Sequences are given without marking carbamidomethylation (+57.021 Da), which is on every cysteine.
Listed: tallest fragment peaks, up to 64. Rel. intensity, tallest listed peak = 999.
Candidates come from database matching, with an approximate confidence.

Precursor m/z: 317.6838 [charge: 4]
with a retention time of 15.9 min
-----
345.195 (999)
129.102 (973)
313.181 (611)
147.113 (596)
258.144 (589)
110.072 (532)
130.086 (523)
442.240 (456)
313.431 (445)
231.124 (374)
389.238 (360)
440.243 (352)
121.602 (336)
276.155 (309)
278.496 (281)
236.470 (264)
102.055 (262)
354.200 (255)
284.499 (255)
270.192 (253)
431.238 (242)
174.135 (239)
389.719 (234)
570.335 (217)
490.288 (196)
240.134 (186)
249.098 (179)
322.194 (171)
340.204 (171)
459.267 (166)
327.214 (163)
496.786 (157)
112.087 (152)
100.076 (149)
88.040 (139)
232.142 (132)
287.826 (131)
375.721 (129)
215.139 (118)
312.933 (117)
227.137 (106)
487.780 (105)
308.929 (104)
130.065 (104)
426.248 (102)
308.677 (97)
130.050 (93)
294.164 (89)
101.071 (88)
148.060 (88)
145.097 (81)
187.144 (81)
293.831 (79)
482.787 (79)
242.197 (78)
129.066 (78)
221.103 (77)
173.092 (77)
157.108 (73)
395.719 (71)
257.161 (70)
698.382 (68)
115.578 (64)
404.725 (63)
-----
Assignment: RLGDKHATLQ[Deamidated]K [firm]
Molecular formula: C54H94N18O17 | Intensity explained: 68% | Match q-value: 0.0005 | Protein's organism: Homo sapiens | Order not fixed by the main ion series: R1-L2
Assignments:
mz,ion
147.113,y1
276.155,y2
389.238,y3
490.288,y4
698.382,y6
270.192,b2
327.214,b3
442.240,b4
570.335,b5
354.200,b6^2+
236.470,b6^3+
389.719,b7^2+
440.243,b8^2+
293.831,b8^3+
496.786,b9^2+
129.102,y1-H2O
130.086,y1-NH3
258.144,y2-H2O
345.195,b6-H2O^2+
431.238,b8-H2O^2+
487.780,b9-H2O^2+
242.197,a2
313.181,p-H2O^4+
145.097,int AT-CO
173.092,int AT
187.144,int TL-CO
215.139,int TL
88.040,imm. D
110.072,imm. H
112.087,imm. R-NH3
294.164,b8^3+ iso1
313.431,p-H2O^4+ iso1

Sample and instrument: Organism: Homo sapiens. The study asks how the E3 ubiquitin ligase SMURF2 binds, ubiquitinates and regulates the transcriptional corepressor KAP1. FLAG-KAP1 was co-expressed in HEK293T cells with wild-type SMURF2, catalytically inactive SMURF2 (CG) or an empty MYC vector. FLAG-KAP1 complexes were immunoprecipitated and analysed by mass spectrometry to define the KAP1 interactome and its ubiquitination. Sample details: strain: HEK293T; material: cells; genotype: FLAG-KAP1 overexpression. Proteins were proteolysed with trypsin. The measurements used Q Exactive as the mass spectrometer and HCD for fragmentation.